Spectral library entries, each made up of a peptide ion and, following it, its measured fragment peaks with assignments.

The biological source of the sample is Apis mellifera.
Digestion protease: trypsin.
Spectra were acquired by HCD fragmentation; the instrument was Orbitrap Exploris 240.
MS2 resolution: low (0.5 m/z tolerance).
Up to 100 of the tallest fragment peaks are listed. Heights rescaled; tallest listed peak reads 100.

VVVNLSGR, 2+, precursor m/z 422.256
(101.16,2)
(102.17,3)
(110.16,6)
(112.19,4)
(113.27,2)
(115.21,2)
(120.21,3)
(129.18,10)
(130.16,6)
(131.19,4)
(136.13,4)
(147.25,7)
(156.23,3)
(157.20,3) "y(1)-18"
(158.20,9) "y(1)-17"
(159.15,10)
(169.27,4)
(170.25,2)
(171.26,100) "a(2)"
(171.88,2)
(172.21,33)
(173.22,6)
(175.18,16) "y(1)"
(176.22,4)
(183.22,3)
(185.22,3)
(186.20,2)
(187.20,7)
(197.18,4)
(198.16,3)
(199.24,37) "b(2)"
(200.20,23)
(201.13,7)
(212.19,2)
(213.21,3)
(214.18,17) "y(2)-18"
(215.13,15)
(216.14,4)
(217.22,2)
(225.20,2)
(226.19,2)
(227.15,4)
(228.20,7)
(229.18,4)
(230.16,2)
(232.24,5) "y(2)"
(240.20,2)
(242.23,2)
(243.27,2)
(244.14,2)
(257.18,2)
(258.22,4)
(259.22,2)
(260.18,2)
(270.18,3)
(276.21,4)
(280.18,2)
(282.24,2)
(284.22,2)
(298.17,5) "b(3)"
(299.18,3)
(302.24,9) "y(3)-17"
(303.25,5)
(310.16,2)
(313.21,4)
(314.21,2)
(315.23,2)
(319.25,12) "y(3)"
(320.30,7)
(325.19,2)
(327.22,5)
(328.34,4)
(342.18,2)
(367.27,2)
(372.23,2)
(389.30,3)
(397.22,2)
(398.26,2)
(414.30,2) "y(4)-18"
(415.27,5) "y(4)-17"
(416.30,2)
(426.28,2)
(432.26,11) "y(4)"
(433.32,11)
(453.21,3)
(529.31,8) "y(5)-17"
(530.31,10)
(546.35,20) "y(5)"
(547.33,35)
(548.34,8)
(558.32,3)
(628.42,4) "y(6)-17"
(629.38,5)
(645.45,27) "y(6)"
(646.46,75)
(647.49,15)
(648.40,4)
(657.40,3)
(745.53,11)
(746.49,3)
Match confidence: 99%

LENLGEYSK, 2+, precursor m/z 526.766
(102.19,9)
(110.16,9)
(115.11,13)
(120.14,40)
(129.19,41) "y(1)-18"
(130.17,18)
(136.16,43) "imm Y"
(137.11,6)
(147.20,32) "y(1)"
(157.16,38)
(158.17,7)
(167.11,8)
(171.22,6)
(173.17,6)
(174.17,9)
(175.17,9)
(183.20,7)
(185.15,30)
(186.14,8)
(187.16,13)
(197.20,9)
(198.16,7)
(199.25,8)
(200.21,22)
(201.21,15)
(202.15,47)
(215.25,100) "a(2)"
(216.24,45)
(217.20,17)
(223.24,6)
(226.16,21)
(227.09,7)
(228.20,19)
(229.19,12)
(230.20,6)
(234.23,44) "y(2)"
(235.18,17)
(243.19,54) "b(2)"
(244.19,34)
(245.18,9)
(251.21,7)
(261.20,28)
(262.20,7)
(263.18,7)
(270.22,6)
(278.20,6)
(283.20,7)
(285.20,10)
(300.22,10)
(301.23,10)
(303.21,6)
(304.15,25)
(306.27,7)
(311.25,6)
(312.24,8)
(327.28,7)
(332.17,9)
(339.18,7) "b(3)-18"
(344.16,7)
(345.21,11)
(350.23,8)
(351.25,7)
(357.25,18) "b(3)"
(358.23,11)
(362.31,26)
(363.28,8)
(378.19,14)
(379.30,7)
(380.21,8) "y(3)-17"
(396.25,7)
(397.26,36) "y(3)"
(398.23,31)
(399.25,6)
(414.28,12)
(415.25,10)
(424.24,6)
(427.24,6)
(445.30,7)
(475.34,14)
(509.32,7)
(513.27,6)
(566.39,9)
(583.31,36) "y(5)"
(584.36,38)
(585.35,8)
(590.37,19)
(591.36,7)
(696.46,9) "y(6)"
(697.39,16)
(705.40,16)
(706.42,9)
(794.45,11)
(810.48,13) "y(7)"
(811.54,42)
(812.50,14)
(852.46,14)
(853.50,7)
(923.47,9)
(940.51,25)
(941.44,11)
Match confidence: 99%

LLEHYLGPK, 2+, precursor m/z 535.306
(110.14,27) "imm H"
(120.22,10)
(127.17,6)
(129.12,18) "y(1)-18"
(130.18,7)
(133.22,4)
(136.21,18) "imm Y"
(143.26,4)
(147.20,14) "y(1)"
(155.14,7)
(156.15,6)
(157.16,4)
(159.14,4)
(166.09,4)
(171.10,4)
(173.16,4)
(175.18,7)
(185.13,6)
(187.20,12)
(199.29,100) "a(2)"
(200.27,12)
(201.18,4)
(207.18,5)
(213.17,3)
(215.21,14)
(216.24,4)
(221.20,8)
(226.22,10) "y(2)-18"
(227.21,35) "b(2)"
(228.18,6)
(230.17,14)
(235.18,4)
(239.23,4)
(240.16,4)
(243.12,7)
(244.21,27) "y(2)"
(245.23,5)
(249.14,18)
(250.08,4)
(251.10,5)
(253.28,4)
(266.19,5)
(267.20,23)
(272.27,8)
(273.20,6)
(277.21,3)
(283.26,6) "y(3)-18"
(284.21,5)
(295.15,3)
(301.25,64) "y(3)"
(302.19,7)
(303.19,3)
(310.21,4)
(357.70,18) "y(6)^2"
(358.24,10)
(371.18,4)
(372.15,4)
(380.23,9)
(396.23,8)
(408.25,4)
(412.24,12)
(413.27,13)
(414.23,51) "y(4)"
(415.31,7) "y(4) iso1"
(422.28,9) "y(7)^2"
(430.20,25)
(431.24,4)
(436.27,3)
(442.23,4)
(465.29,6)
(471.29,7)
(478.82,10) "y(8)^2"
(479.36,5)
(493.37,8) "b(4)"
(499.34,4)
(515.39,8)
(517.43,4)
(525.37,5)
(543.32,12)
(544.32,3)
(577.42,45) "y(5)"
(578.39,13) "y(5) iso1"
(582.26,4)
(600.31,11)
(628.44,12) "a(5)"
(629.33,5)
(656.41,13) "b(5)"
(657.38,4) "b(5) iso1"
(699.43,7)
(713.57,7)
(714.49,42) "y(6)"
(715.42,16) "y(6) iso1"
(770.57,7)
(825.51,15) "y(7)-18"
(826.51,11)
(841.57,4)
(843.54,58) "y(7)"
(844.46,25) "y(7) iso1"
(956.64,22) "y(8)"
(957.63,9) "y(8) iso1"
Match confidence: 99%

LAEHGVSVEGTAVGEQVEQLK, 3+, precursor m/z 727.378
(147.26,33) "y(1)"
(157.29,21) "a(2)"
(159.23,20)
(169.24,29)
(173.23,18)
(175.32,26)
(183.31,18)
(185.28,28) "b(2)"
(186.23,14)
(187.21,31)
(197.24,14)
(199.29,17)
(200.29,15)
(201.22,19)
(207.26,100)
(208.23,14)
(211.29,19)
(212.27,16)
(213.26,19)
(214.25,13)
(215.26,15)
(218.26,17)
(227.23,15)
(228.22,13)
(229.22,17)
(233.29,14)
(234.25,17)
(235.22,48)
(240.25,24)
(242.24,21)
(243.18,13)
(244.21,15)
(251.29,15)
(252.21,16)
(258.22,18)
(260.31,22) "y(2)"
(261.23,15)
(270.26,18)
(284.24,19)
(285.32,14)
(286.26,13)
(293.26,15)
(311.32,17)
(312.28,13)
(313.24,15)
(315.24,24)
(325.29,16)
(331.28,20)
(339.29,31)
(340.30,15)
(341.27,13)
(353.24,17)
(357.31,19)
(364.33,14)
(369.31,14)
(370.31,17) "y(3)-18"
(371.29,30)
(375.25,14)
(383.30,13)
(388.30,18) "y(3)"
(389.24,16)
(414.28,16)
(423.33,14)
(424.32,16)
(451.29,15) "b(4)"
(452.37,19)
(459.32,25)
(468.27,13)
(499.39,15) "y(4)-18"
(500.34,14)
(508.35,16) "b(5)"
(509.39,14)
(513.47,14)
(517.37,20) "y(4)"
(518.36,19)
(523.41,16)
(553.45,14)
(607.46,34) "b(6)"
(608.37,16) "b(6) iso1"
(616.44,20) "y(5)"
(630.41,13)
(669.55,67)
(670.49,28)
(676.48,17) "b(7)-18"
(684.44,15)
(694.45,19) "b(7) or y(13)^2"
(710.47,13)
(744.48,13)
(775.53,14) "b(8)-18"
(777.46,13)
(832.59,15) "b(17)^2"
(876.52,13)
(919.54,26)
(922.56,13) "b(9)"
(930.61,39) "y(8)"
(931.60,35)
(932.56,15)
(1063.67,13)
(1091.67,23)
(1092.61,15)
Match confidence: 99%

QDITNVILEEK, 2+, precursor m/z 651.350
(120.31,63)
(129.24,57) "y(1)-18"
(130.26,41)
(131.27,20)
(133.29,65)
(136.22,100)
(147.29,60) "y(1)"
(155.25,26)
(157.31,21)
(159.28,31)
(166.23,21)
(169.26,27)
(171.25,35)
(173.29,28)
(175.22,35)
(177.24,24)
(181.22,32)
(183.31,24)
(185.30,37)
(186.30,22)
(187.27,42)
(198.24,36)
(199.30,64)
(200.26,24)
(201.23,34)
(209.24,23)
(211.24,20)
(213.28,35)
(214.29,27)
(215.29,46)
(216.25,63) "a(2)"
(217.26,29)
(219.24,19)
(226.25,65) "b(2)-18"
(227.30,67)
(228.25,37)
(229.24,32)
(240.25,25)
(241.28,21)
(242.28,20)
(243.24,35)
(244.22,74) "b(2)"
(245.23,33)
(249.28,36)
(251.25,23)
(253.18,19)
(254.27,22)
(258.25,55)
(259.24,26)
(260.25,20)
(261.28,21)
(272.24,21)
(276.28,51) "y(2)"
(277.24,35)
(283.25,20)
(284.28,23)
(285.23,23)
(294.25,27)
(295.24,20)
(311.31,21)
(312.27,42)
(313.23,26)
(315.29,39)
(316.29,22)
(325.26,20)
(327.30,31)
(328.27,25)
(329.28,23)
(331.28,19)
(339.34,23) "b(3)-18"
(340.25,33) "b(3)-17"
(341.23,24)
(356.30,22)
(357.25,32) "b(3)"
(358.24,23)
(372.29,27)
(373.31,24)
(384.27,21)
(387.28,49)
(388.28,30)
(405.32,33) "y(3)"
(406.35,25)
(411.26,21)
(423.25,35)
(424.20,27)
(428.32,31)
(441.33,34) "b(4)-17"
(442.28,23)
(518.40,52) "y(4)"
(519.32,40)
(539.33,29)
(555.34,25) "b(5)-17"
(631.47,35) "y(5)"
(632.47,35)
(634.35,25)
(654.39,34)
(655.39,22)
(767.53,20) "b(7)-17"
(845.52,21)
(946.63,26)
Match confidence: 99%